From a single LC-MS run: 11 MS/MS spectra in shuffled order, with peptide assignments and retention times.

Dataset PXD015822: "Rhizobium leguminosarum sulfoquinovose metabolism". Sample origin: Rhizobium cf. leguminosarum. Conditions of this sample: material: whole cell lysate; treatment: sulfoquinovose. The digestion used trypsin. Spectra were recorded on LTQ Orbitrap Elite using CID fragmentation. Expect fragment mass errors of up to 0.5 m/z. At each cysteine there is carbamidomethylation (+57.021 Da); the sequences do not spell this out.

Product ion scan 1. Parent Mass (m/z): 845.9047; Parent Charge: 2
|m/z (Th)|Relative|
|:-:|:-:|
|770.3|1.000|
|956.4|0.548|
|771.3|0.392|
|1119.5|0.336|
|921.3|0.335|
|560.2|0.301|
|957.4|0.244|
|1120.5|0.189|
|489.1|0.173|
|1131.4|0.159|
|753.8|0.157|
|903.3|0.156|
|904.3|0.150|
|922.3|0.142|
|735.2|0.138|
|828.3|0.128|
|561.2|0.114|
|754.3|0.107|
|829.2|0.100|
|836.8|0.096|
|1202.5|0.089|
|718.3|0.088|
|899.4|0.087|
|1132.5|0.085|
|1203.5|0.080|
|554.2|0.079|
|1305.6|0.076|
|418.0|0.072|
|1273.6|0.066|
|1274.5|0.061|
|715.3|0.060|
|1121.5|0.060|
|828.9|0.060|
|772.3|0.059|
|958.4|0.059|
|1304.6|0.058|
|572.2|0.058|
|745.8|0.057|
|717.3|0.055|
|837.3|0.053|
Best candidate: ALSDGQYGEPIAAQDR
Conf.: firm, 99%
Assigned peaks:
mz,ion
418.0,y3
489.1,y4
554.2,b6-H2O
560.2,y5
561.2,y5 isotope
572.2,b6
717.3,b7-H2O
718.3,b7-NH3
735.2,b7
753.8,y14++
770.3,y7
771.3,y7 isotope
836.8,prec-H2O++
899.4,y8
903.3,b9-H2O
921.3,b9
922.3,b9 isotope
956.4,y9
957.4,y9 isotope
1119.5,y10
1120.5,y10 isotope
1131.4,b11
1132.5,b11 isotope
1202.5,b12
1203.5,b12 isotope
1273.6,b13
1274.5,b13 isotope
1304.6,y12
Elution time: 40.7 minutes

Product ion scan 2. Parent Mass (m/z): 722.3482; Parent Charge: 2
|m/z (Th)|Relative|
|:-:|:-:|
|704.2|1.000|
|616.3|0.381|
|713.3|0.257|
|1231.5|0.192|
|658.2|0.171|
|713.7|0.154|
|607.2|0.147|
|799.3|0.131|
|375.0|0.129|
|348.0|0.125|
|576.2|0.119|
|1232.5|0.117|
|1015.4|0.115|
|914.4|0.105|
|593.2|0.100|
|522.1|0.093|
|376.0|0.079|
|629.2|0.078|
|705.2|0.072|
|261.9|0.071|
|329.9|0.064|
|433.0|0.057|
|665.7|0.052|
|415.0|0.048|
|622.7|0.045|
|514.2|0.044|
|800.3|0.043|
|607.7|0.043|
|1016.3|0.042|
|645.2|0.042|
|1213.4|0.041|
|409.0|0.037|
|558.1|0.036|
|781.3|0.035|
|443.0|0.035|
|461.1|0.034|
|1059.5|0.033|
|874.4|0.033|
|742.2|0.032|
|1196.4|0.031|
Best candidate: LVSETDGLDEHTK
Conf.: firm, 99%
Assigned peaks:
mz,ion
514.2,y4
607.2,y11-H2O++
616.3,y11++
629.2,y5
645.2,b6
665.7,y12++
713.3,prec-H2O++
742.2,y6
781.3,y7-H2O
799.3,y7
800.3,y7 isotope
914.4,y8
1015.4,y9
1016.3,y9 isotope
1059.5,b10
1196.4,b11
1213.4,y11-H2O
1231.5,y11
1232.5,y11 isotope
Elution time: 24.7 minutes

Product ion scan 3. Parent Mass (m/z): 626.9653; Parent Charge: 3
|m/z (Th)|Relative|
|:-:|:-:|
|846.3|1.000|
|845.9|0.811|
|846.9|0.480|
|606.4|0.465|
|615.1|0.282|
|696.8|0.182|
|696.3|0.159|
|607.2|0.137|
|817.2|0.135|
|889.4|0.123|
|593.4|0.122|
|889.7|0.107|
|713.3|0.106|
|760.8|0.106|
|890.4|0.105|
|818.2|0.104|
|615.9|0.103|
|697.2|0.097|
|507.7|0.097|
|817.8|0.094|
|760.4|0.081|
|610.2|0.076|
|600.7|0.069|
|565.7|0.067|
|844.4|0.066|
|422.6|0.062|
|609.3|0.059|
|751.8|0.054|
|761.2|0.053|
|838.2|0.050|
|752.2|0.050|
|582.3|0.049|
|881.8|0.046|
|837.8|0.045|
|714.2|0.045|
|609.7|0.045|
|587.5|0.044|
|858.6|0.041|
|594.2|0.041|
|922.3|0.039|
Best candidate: TSGNQYVDGLMMNAHLK
Conf.: firm, 99%
Assigned peaks:
mz,ion
507.7,y9++ or y13+++
582.3,y5
593.4,y16+++
615.1,y11++
696.8,y12++
713.3,y6
714.2,y6 isotope
760.8,y13++
817.2,y14++
844.4,y7
846.3,y15++
889.4,y16++
922.3,b9
Elution time: 62.1 minutes

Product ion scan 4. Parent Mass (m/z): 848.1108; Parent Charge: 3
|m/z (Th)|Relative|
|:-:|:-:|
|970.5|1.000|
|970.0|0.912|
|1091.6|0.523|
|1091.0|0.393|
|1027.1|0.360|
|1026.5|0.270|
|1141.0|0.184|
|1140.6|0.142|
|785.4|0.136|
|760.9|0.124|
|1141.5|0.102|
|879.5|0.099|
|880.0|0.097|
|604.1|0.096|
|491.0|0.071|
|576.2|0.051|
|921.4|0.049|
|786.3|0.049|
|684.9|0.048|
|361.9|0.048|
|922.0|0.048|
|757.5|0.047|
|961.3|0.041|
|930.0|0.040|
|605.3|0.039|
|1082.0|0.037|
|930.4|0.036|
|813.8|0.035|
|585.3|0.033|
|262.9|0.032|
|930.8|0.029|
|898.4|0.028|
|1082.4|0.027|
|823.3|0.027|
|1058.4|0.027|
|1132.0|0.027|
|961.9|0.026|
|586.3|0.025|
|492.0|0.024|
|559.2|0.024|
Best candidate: DFVELPSQLYEHWLTVPDILK
Conf.: firm, 99%
Assigned peaks:
mz,ion
262.9,b2
361.9,b3
491.0,b4
492.0,b4 isotope
576.2,a5
585.3,y5
604.1,b5
605.3,b5 isotope
757.5,y12++
760.9,y19+++
785.4,y7
786.3,y7 isotope
823.3,b13++
879.5,b14++
898.4,y8
930.0,b15++
970.0,y16++
1026.5,y17++
1082.0,y18-H2O++
1091.0,y18++
1141.0,y19++
Elution time: 115.4 minutes

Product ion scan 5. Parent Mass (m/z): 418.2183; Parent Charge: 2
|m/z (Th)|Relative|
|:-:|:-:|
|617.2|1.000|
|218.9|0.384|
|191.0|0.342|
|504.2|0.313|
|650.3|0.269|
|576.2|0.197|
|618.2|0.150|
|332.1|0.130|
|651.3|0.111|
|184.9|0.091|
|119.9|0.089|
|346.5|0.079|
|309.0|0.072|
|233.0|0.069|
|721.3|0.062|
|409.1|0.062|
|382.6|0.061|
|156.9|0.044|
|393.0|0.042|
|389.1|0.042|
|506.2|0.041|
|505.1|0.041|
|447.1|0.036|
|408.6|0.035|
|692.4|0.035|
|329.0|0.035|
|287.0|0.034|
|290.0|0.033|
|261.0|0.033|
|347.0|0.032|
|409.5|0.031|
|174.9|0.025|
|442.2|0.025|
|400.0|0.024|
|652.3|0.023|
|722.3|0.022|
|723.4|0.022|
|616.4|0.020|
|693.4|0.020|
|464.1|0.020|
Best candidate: AFLDVDR
Conf.: firm, 99%
Assigned peaks:
mz,ion
119.9,imm F
156.9,y1-H2O
174.9,y1
191.0,a2
218.9,b2
290.0,y2
332.1,b3
382.6,y6++
389.1,y3
409.1,prec-H2O++
447.1,b4
504.2,y4
505.1,y4 isotope
617.2,y5
618.2,y5 isotope
Elution time: 42.1 minutes

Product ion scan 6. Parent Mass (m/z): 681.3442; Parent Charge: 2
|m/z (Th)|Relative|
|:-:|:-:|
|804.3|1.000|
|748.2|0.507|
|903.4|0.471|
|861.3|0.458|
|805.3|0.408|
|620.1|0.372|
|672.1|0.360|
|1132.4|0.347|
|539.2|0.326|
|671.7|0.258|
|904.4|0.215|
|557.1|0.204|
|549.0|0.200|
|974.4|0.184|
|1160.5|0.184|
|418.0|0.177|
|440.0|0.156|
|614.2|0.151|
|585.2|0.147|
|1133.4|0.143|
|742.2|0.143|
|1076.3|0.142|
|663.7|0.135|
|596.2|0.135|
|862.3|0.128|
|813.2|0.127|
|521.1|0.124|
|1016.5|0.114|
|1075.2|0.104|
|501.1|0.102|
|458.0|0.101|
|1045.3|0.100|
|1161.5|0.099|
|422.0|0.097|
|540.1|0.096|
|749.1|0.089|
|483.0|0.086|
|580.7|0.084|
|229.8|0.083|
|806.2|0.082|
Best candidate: TQSALLQAMNER
Conf.: firm, 99%
Assigned peaks:
mz,ion
418.0,y3
483.0,b5-H2O
501.1,b5
549.0,y4
596.2,b6-H2O
614.2,b6
620.1,y5
672.1,prec-H2O++
742.2,b7
748.2,y6
749.1,y6 isotope
813.2,b8
861.3,y7
862.3,y7 isotope
974.4,y8
1045.3,y9
1132.4,y10
1133.4,y10 isotope
Elution time: 48.4 minutes

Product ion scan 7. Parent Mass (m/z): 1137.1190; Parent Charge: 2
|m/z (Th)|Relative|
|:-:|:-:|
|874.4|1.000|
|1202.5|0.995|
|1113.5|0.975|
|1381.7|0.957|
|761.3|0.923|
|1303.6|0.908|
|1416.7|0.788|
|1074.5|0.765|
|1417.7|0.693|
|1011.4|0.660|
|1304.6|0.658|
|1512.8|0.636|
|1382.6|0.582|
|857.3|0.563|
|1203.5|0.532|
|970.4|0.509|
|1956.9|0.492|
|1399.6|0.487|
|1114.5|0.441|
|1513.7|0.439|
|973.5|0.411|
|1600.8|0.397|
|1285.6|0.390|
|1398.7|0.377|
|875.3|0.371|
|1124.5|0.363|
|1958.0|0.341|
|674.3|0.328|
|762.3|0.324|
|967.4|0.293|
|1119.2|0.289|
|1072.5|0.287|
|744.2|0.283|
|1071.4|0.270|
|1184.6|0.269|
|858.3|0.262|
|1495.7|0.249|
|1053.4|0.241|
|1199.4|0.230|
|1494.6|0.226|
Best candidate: AMLEDIAILTAGTVISEDLGIK
Conf.: firm, 99%
Assigned peaks:
mz,ion
674.3,y6
744.2,b7
761.3,y7
762.3,y7 isotope
857.3,b8
858.3,b8 isotope
874.4,y8
875.3,y8 isotope
970.4,b9
973.5,y9
1053.4,b10-H2O
1071.4,b10
1074.5,y10
1124.5,b11-H2O
1184.6,y12-H2O
1199.4,b12
1202.5,y12
1203.5,y12 isotope
1303.6,y13
1304.6,y13 isotope
1381.7,b14-H2O
1382.6,b14-H2O isotope
1399.6,b14
1416.7,y14
1417.7,y14 isotope
1494.6,b15-H2O
1495.7,b15-NH3
1512.8,b15
1513.7,b15 isotope
1600.8,y16
1956.9,b19
1958.0,y19
Elution time: 119.1 minutes

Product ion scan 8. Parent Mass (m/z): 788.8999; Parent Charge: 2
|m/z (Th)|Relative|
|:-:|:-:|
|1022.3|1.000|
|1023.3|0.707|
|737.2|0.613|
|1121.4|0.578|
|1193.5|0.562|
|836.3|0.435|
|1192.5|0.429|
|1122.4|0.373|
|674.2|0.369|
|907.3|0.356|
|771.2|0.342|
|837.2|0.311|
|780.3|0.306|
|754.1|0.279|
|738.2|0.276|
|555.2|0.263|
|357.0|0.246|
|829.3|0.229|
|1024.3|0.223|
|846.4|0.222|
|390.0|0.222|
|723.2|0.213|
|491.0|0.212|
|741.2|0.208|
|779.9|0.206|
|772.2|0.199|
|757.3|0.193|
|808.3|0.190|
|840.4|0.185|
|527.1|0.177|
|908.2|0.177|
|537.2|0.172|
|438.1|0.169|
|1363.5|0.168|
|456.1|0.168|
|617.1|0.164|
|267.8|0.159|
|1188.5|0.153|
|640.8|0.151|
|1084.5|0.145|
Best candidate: LTAVAVDAVDMTGADK
Conf.: firm, 99%
Assigned peaks:
mz,ion
390.0,y4
438.1,b5-H2O
456.1,b5
491.0,y5
537.2,b6-H2O
555.2,b6
723.2,b8-H2O
737.2,y7
738.2,y7 isotope
741.2,b8
779.9,prec-H2O++
836.3,y8
840.4,b9
907.3,y9
908.2,y9 isotope
1022.3,y10
1023.3,y10 isotope
1121.4,y11
1122.4,y11 isotope
1192.5,y12
Elution time: 63.4 minutes

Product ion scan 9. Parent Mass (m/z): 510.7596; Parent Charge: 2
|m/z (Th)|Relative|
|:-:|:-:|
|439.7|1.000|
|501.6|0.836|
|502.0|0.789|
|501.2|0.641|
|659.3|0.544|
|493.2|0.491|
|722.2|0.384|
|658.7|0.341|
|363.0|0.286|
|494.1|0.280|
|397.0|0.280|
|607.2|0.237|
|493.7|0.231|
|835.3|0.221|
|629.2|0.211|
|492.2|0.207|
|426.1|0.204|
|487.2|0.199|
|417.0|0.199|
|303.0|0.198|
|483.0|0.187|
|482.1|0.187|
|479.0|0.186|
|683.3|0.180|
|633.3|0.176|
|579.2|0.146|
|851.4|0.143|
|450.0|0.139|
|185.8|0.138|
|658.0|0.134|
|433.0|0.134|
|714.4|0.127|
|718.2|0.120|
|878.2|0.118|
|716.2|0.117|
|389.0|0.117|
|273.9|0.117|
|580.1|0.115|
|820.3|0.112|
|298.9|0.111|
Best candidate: ANLDLMSTR
Conf.: firm, 99%
Assigned peaks:
mz,ion
298.9,b3
363.0,y3
397.0,b4-NH3
494.1,y4
501.6,prec-H2O++
607.2,y5
722.2,y6
835.3,y7
Elution time: 41.8 minutes

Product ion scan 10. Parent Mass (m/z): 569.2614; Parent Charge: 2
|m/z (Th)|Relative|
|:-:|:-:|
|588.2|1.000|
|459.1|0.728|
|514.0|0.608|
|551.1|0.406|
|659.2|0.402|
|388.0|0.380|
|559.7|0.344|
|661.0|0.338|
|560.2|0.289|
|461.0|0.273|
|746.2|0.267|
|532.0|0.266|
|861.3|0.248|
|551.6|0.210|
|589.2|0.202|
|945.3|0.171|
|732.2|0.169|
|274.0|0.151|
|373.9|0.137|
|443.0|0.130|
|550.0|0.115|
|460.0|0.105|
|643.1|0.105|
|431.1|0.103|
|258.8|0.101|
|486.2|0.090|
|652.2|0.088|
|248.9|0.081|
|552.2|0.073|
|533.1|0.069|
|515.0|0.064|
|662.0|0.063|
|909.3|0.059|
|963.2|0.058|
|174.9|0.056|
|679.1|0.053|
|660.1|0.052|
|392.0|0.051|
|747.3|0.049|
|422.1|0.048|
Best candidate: EFDSAEANVR
Conf.: firm, 99%
Assigned peaks:
mz,ion
174.9,y1
248.9,a2
258.8,b2-H2O
274.0,y2
373.9,b3-H2O
388.0,y3
392.0,b3
422.1,y8-H2O++
431.1,y8++
459.1,y4
460.0,y4 isotope
461.0,b4-H2O
532.0,b5-H2O
550.0,b5
560.2,prec-H2O++
588.2,y5
589.2,y5 isotope
659.2,y6
660.1,y6 isotope
661.0,b6-H2O
662.0,b6-H2O isotope
679.1,b6
732.2,b7-H2O
746.2,y7
747.3,y7 isotope
861.3,y8
945.3,b9-H2O
963.2,b9
Elution time: 26.7 minutes

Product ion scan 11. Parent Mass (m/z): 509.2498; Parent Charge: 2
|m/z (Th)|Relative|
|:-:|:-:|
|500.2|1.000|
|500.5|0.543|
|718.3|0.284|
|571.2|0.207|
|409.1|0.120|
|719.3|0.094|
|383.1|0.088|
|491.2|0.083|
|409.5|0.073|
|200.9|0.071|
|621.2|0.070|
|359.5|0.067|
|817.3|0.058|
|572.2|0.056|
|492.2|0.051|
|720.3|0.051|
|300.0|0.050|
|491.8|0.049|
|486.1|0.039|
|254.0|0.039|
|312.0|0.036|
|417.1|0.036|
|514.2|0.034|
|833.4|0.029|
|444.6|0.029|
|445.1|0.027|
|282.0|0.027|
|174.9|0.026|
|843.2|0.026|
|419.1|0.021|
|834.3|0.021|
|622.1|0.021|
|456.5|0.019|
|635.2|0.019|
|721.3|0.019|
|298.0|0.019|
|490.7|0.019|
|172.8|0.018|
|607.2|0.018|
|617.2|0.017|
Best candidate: EAVFGMAHR
Conf.: firm, 99%
Assigned peaks:
mz,ion
174.9,y1
200.9,b2
282.0,b3-H2O
300.0,b3
312.0,y2
359.5,y6++
383.1,y3
409.1,y7++
419.1,a4
444.6,y8++
486.1,b5-H2O
500.2,prec-H2O++
514.2,y4
571.2,y5
572.2,y5 isotope
617.2,b6-H2O
635.2,b6
718.3,y6
719.3,y6 isotope
817.3,y7
843.2,b8
Elution time: 27.8 minutes